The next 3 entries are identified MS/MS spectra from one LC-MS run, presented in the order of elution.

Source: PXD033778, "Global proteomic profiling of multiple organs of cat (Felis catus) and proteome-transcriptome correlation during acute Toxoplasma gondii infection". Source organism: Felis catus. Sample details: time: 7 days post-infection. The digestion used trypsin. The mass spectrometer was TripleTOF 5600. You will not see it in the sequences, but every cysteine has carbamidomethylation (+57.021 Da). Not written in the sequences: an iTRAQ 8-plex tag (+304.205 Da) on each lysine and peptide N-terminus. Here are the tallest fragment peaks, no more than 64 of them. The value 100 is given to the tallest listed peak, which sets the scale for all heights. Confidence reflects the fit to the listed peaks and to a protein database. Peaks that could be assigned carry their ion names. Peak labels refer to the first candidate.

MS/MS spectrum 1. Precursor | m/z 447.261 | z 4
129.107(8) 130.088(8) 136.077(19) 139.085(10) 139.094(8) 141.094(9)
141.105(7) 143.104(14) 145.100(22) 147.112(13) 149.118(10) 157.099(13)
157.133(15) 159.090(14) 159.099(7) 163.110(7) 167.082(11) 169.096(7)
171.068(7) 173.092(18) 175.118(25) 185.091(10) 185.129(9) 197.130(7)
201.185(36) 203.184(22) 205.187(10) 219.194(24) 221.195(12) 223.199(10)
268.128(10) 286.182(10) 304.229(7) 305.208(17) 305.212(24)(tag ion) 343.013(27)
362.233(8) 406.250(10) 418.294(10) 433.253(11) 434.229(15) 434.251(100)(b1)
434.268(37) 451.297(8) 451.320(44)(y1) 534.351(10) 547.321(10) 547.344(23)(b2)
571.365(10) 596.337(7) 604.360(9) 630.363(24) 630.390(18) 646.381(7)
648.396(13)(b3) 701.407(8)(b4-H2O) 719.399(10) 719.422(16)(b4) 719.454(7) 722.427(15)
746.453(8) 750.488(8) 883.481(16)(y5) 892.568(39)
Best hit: EITALAPSTM[Oxidation]K (near certain, 99%)

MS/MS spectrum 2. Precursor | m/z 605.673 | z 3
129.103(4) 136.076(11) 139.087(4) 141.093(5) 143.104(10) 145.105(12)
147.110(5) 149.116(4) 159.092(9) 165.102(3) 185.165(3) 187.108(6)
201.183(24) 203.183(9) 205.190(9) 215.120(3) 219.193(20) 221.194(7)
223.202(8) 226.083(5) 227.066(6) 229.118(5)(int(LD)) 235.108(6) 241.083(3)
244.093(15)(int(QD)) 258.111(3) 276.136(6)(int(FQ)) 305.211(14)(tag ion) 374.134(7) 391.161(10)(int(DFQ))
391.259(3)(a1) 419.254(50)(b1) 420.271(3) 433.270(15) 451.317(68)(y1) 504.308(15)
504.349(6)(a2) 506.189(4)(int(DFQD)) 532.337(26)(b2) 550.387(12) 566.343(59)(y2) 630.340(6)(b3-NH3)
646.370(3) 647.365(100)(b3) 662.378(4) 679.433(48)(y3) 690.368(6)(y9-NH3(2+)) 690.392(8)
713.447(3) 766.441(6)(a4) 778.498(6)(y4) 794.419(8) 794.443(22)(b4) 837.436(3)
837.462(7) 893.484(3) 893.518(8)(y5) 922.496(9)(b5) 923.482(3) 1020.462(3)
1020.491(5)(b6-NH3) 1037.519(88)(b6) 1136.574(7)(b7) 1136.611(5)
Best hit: NLDFQDVLDK (near certain, 99%)

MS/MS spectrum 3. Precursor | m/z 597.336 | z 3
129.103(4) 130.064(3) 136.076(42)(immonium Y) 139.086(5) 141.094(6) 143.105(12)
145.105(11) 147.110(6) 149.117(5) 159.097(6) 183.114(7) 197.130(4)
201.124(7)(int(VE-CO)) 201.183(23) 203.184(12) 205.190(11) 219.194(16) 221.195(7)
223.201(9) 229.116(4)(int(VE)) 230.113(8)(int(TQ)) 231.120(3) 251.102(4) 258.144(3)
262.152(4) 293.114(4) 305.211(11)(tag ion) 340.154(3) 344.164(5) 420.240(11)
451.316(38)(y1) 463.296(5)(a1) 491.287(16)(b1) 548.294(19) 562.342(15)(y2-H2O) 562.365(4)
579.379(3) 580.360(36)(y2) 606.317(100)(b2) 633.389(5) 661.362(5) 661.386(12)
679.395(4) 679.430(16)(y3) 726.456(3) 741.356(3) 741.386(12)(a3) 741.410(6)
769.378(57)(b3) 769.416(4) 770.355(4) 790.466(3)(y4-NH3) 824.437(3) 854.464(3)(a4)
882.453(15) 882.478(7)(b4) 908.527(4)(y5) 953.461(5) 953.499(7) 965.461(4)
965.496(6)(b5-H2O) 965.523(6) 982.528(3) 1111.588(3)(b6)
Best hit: WDYLTQVEK (near certain, 99%)